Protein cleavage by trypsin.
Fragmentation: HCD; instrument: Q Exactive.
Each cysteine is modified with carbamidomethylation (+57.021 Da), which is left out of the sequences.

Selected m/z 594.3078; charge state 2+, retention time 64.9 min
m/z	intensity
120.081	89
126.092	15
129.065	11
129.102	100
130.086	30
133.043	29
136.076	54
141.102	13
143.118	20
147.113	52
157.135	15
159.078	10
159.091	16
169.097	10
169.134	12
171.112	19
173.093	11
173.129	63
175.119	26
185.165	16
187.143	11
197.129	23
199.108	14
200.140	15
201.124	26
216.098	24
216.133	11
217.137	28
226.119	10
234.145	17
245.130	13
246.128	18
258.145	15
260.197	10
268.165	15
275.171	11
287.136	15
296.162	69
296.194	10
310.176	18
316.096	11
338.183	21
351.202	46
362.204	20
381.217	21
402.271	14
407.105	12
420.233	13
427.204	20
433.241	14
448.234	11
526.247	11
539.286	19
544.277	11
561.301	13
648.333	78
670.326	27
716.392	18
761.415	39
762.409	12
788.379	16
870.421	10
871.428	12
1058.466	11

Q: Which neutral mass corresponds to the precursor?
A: Applying (m/z − 1.00728) × 2 yields 1186.601 Da.

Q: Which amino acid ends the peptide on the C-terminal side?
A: Lysine, i.e. K.

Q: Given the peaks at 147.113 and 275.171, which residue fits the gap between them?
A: The match is glutamine (Q): gap 128.058, residue mass 128.059.

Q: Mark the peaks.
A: y1-H2O at 129.102 | y1-NH3 at 130.086 | y1 at 147.113 | y2-NH3 at 258.145 | a3 at 268.165 | y2 at 275.171 | SQA internal at 287.136 | b3 at 296.162 | y3 at 362.204 | y7 2+ at 381.217 | b4 at 427.204 | y4 at 433.241 | y5-NH3 at 544.277 | y5 at 561.301 | y6 at 648.333 | y7 at 761.415

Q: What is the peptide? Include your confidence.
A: [Gln->pyro-Glu]-QALMLSQASQK [near certain]

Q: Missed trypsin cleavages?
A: Missed sites: 0.

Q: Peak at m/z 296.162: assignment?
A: The annotation at m/z 296.162 is b3, which stands for the first 3 residues (QAL), charge 1+.

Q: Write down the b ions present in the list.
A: b3 and b4.